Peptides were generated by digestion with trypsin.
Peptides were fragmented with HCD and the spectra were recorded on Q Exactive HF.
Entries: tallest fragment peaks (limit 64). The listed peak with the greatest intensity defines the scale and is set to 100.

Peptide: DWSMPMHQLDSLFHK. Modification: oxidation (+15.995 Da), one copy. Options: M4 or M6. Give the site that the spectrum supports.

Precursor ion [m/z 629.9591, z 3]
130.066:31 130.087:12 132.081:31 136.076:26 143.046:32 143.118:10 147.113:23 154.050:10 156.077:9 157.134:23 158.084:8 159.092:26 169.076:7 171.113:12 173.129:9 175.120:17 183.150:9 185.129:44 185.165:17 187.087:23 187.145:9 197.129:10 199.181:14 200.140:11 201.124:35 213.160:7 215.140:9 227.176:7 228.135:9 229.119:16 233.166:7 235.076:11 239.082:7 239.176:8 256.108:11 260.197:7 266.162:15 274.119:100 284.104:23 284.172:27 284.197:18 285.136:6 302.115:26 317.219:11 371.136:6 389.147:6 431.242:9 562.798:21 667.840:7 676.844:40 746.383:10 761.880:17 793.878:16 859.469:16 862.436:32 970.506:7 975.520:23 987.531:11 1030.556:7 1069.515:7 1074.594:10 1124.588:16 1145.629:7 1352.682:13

M4 is the site: DWSM[+15.9949]PMHQLDSLFHK. Placement on M4 fits y(11)^2 at 676.844 and y(11) at 1352.682; placement on M6 does not.

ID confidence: confident
Fragment assignments: 130.087 [y(1)-17], 147.113 [y(1)], 159.092 [imm W], 266.162 [y(2)-18], 274.119 [a(2)], 284.104 [b(2)-18], 284.172 [y(2)], 302.115 [b(2)], 371.136 [b(3)-18], 389.147 [b(3)], 431.242 [y(3)], 562.798 [y(9)^2], 667.840 [y(11)-18^2], 676.844 [y(11)^2], 746.383 [y(6)], 761.880 [y(13)-64^2], 793.878 [y(13)^2], 859.469 [y(7)], 970.506 [y(8)-17], 987.531 [y(8)], 1124.588 [y(9)], 1352.682 [y(11)]